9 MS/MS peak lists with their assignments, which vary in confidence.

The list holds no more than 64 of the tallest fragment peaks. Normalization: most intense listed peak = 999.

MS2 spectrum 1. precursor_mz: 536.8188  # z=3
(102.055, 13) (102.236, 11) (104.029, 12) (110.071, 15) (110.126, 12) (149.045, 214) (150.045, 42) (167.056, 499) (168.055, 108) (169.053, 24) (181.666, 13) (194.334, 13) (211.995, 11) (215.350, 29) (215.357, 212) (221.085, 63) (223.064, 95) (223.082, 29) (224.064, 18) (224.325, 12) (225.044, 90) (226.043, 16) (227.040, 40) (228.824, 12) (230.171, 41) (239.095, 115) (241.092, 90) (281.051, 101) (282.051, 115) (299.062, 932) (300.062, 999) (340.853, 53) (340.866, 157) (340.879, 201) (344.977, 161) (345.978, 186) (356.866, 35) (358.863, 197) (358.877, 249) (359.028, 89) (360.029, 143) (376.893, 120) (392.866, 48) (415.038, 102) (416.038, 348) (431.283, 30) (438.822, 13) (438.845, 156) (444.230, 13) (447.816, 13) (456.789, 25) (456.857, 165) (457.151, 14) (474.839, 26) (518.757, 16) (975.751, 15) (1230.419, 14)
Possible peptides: not identified

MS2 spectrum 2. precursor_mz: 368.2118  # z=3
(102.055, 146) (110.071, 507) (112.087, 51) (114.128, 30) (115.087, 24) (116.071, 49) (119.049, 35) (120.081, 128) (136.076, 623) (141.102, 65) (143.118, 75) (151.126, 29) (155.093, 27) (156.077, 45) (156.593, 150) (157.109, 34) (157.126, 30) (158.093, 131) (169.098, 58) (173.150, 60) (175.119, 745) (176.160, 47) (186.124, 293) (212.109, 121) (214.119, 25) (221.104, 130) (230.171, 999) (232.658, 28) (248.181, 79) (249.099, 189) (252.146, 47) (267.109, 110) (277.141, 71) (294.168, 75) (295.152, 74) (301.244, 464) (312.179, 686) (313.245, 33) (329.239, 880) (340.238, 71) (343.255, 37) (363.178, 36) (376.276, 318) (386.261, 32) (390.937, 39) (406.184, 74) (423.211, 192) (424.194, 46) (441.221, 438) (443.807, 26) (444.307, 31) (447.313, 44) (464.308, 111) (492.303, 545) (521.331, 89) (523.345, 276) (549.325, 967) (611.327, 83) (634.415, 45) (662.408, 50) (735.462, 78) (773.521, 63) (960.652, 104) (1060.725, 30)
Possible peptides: {"[TMT6plex]-VYGIEHR": "90%"}
Calculated monoisotopic mass: 1101.6134 Da
Matched peaks:
  175.119 y1
  312.179 y2
  156.593 y2²⁺
  441.221 y3
  611.327 y5
  329.239 b1
  492.303 b2
  549.325 b3
  662.408 b4
  157.109 y1-H2O
  158.093 y1-NH3
  294.168 y2-H2O
  295.152 y2-NH3
  423.211 y3-H2O
  424.194 y3-NH3
  212.109 y3-H2O²⁺
  301.244 a1
  464.308 a2
  521.331 a3
  634.415 a4
  249.099 internal-EH-H2O
  267.109 internal-EH
  102.055 imm(E)
  110.071 imm(H)
  112.087 imm(R-NH3)
  136.076 imm(Y)
  230.171 whole tag

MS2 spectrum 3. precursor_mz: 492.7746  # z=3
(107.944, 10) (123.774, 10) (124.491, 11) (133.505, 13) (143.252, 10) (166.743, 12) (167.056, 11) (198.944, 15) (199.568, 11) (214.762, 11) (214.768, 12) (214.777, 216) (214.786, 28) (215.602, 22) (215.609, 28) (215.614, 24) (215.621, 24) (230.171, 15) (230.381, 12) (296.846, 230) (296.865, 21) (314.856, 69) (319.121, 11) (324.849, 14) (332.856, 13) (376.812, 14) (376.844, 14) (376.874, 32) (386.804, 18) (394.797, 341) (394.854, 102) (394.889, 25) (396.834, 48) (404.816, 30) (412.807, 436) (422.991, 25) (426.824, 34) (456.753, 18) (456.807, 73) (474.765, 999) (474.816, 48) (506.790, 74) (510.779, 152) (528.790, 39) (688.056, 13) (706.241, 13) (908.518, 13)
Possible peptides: no reliable match

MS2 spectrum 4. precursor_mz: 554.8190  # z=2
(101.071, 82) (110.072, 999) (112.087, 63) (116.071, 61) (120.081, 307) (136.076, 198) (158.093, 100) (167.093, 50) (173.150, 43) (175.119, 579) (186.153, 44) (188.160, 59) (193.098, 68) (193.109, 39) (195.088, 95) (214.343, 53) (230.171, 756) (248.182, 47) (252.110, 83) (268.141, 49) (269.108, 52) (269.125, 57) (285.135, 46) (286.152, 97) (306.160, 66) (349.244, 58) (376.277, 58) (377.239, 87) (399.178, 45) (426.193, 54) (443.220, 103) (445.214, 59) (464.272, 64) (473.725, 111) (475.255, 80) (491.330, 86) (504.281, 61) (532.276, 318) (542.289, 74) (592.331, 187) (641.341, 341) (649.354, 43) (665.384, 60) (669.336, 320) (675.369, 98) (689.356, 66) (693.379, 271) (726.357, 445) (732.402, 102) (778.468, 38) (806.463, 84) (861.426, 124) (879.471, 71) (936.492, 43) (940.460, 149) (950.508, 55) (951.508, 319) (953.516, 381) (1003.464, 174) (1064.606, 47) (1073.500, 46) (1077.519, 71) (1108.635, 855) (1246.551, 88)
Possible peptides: {"[TMT6plex]-FSQTLQR": "80%"}
Matched peaks:
  175.119 y1
  732.402 y6
  377.239 b1
  464.272 b2
  592.331 b3
  693.379 b4
  806.463 b5
  158.093 y1-NH3
  286.152 y2-NH3
  675.369 b4-H2O
  349.244 a1
  665.384 a4
  778.468 a5
  1108.635 p
  101.071 imm(Q)
  112.087 imm(R-NH3)
  120.081 imm(F)
  230.171 whole tag

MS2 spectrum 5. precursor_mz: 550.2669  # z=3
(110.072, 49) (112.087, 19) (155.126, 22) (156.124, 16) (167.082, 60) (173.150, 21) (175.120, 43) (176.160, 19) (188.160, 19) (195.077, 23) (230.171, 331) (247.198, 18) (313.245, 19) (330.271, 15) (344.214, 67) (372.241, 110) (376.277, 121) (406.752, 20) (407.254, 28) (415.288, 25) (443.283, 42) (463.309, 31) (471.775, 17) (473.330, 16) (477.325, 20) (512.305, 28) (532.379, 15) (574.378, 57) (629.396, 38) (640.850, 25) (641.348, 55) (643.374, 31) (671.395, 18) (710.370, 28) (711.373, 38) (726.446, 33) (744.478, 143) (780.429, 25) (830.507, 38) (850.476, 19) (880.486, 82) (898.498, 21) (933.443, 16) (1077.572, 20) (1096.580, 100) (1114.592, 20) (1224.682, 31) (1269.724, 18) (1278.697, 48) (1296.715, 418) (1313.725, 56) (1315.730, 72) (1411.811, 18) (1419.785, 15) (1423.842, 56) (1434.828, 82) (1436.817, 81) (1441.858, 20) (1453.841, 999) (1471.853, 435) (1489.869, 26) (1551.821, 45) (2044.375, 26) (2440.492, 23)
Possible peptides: {"[TMT6plex]-NVS[Phospho]ES[Phospho]PNRK[TMT6plex]": "90%"}
Calculated monoisotopic mass: 1647.7788 Da
Matched peaks:
  376.277 y1
  532.379 y2
  372.241 y4²⁺
  344.214 b1
  443.283 b2
  629.396 y3-NH3
  726.446 y4-NH3
  406.752 y5-H3PO4²⁺
  512.305 b3-H3PO4
  641.348 b4-H3PO4
  415.288 a2
  112.087 imm(R-NH3)
  230.171 whole tag

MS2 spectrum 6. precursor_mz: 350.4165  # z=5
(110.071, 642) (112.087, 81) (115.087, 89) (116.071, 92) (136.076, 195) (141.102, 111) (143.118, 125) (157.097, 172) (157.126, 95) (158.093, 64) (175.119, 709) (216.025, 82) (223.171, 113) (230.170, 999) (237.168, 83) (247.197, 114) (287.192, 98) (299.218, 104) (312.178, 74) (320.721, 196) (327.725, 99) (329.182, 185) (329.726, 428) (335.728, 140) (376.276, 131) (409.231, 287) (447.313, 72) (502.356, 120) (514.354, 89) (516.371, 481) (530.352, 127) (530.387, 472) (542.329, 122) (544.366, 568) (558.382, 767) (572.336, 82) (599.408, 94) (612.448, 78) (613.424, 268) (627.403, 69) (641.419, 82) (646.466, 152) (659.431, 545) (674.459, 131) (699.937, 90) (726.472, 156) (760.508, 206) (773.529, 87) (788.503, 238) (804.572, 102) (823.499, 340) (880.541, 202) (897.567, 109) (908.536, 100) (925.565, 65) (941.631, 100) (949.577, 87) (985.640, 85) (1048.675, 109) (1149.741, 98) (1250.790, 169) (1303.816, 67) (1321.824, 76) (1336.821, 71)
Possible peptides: {"[TMT6plex]-SK[TMT6plex]NHYQK[TMT6plex]R": "55%"}
Matched peaks:
  175.119 y1
  823.499 y4
  674.459 b2
  788.503 b3
  925.565 b4
  158.093 y1-NH3
  908.536 b4-NH3
  646.466 a2
  760.508 a3
  897.567 a4
  110.071 imm(H)
  112.087 imm(R-NH3)
  136.076 imm(Y)
  230.170 whole tag

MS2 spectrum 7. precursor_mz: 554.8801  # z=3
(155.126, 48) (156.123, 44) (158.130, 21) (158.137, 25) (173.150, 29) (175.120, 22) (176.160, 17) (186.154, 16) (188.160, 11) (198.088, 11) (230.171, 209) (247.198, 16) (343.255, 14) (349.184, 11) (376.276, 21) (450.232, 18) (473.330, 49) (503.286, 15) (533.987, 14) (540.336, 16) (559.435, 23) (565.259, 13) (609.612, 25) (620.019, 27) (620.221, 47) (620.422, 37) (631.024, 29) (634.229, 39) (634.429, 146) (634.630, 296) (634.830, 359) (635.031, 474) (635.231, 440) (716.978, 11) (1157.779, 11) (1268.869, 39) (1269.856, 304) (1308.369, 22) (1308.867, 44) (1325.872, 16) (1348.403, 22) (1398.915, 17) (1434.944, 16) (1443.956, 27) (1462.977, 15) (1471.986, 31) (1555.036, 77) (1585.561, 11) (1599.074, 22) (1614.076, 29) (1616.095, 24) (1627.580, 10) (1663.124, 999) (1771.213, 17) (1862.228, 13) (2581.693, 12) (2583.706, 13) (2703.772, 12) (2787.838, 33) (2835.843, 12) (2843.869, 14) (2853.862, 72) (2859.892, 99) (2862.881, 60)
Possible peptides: {"[TMT6plex]-LC[Carbamidomethyl]S[Phospho]SSSS[Phospho]DTSSR": "15%", "[TMT6plex]-LC[Carbamidomethyl]SSS[Phospho]SS[Phospho]DTSSR": "15%", "[TMT6plex]-LC[Carbamidomethyl]SS[Phospho]SSS[Phospho]DTSSR": "10%", "[TMT6plex]-LC[Carbamidomethyl]SSSS[Phospho]S[Phospho]DTSSR": "10%"}
Matched peaks for the leading candidate:
  175.120 y1
  349.184 y3
  450.232 y4
  565.259 y5
  343.255 b1
  503.286 b2
  230.171 whole tag

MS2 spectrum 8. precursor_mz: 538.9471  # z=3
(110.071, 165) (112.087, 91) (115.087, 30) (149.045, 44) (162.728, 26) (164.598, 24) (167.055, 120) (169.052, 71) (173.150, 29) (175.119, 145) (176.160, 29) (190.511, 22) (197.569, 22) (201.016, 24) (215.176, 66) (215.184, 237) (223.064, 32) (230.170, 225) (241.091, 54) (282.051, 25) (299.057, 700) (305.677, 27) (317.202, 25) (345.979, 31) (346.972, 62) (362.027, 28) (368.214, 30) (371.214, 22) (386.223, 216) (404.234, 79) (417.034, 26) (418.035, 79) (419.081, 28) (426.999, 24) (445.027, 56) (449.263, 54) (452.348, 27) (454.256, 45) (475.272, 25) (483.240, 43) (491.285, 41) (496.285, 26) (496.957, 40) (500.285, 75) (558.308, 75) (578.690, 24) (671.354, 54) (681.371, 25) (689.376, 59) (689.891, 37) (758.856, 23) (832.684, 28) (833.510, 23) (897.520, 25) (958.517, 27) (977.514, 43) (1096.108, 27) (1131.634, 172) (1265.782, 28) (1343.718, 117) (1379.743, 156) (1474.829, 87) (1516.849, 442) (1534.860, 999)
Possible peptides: {"[TMT6plex]-SS[Phospho]PHGK[TMT6plex]HGNR": "90%"}
Calculated monoisotopic mass: 1613.8193 Da
Matched peaks:
  175.119 y1
  483.240 y4
  897.520 y6
  449.263 y6²⁺
  1131.634 y8
  317.202 b1
  386.223 b2-H3PO4
  110.071 imm(H)
  112.087 imm(R-NH3)
  230.170 whole tag

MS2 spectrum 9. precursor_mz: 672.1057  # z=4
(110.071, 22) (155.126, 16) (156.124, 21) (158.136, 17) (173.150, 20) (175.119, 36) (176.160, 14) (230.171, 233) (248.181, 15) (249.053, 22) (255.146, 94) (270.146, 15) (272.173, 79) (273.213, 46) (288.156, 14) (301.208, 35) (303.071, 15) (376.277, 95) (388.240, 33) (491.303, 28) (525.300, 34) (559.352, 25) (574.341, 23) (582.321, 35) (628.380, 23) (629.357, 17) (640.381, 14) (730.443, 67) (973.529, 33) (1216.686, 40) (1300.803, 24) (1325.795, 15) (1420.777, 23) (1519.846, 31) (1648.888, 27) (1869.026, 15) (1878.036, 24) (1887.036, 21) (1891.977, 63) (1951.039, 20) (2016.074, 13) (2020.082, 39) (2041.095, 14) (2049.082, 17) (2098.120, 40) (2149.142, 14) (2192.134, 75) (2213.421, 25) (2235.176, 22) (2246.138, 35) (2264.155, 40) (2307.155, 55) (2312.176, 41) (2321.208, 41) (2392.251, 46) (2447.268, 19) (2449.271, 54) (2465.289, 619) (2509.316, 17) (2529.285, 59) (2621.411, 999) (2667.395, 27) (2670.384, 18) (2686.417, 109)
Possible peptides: {"[TMT6plex]-ASHGYGGK[TMT6plex]FGVEQDRM[Oxidation]DK[TMT6plex]": "90%"}
Calculated monoisotopic mass: 2684.3949 Da
Matched peaks:
  376.277 y1
  491.303 y2
  301.208 b1
  388.240 b2
  525.300 b3
  582.321 b4
  1216.686 b8
  1420.777 b10
  1519.846 b11
  1648.888 b12
  1891.977 b14
  574.341 y3-CH4SO
  730.443 y4-CH4SO
  973.529 y6-CH4SO
  2321.208 y17-CH4SO
  2246.138 b17-CH4SO
  273.213 a1
  110.071 imm(H)
  230.171 whole tag

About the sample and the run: Taxonomy: Homo sapiens. Proteins were digested with trypsin. The peptides were measured on Q Exactive HF-X. Charge deconvolution was applied to those fragments whose charge was readable.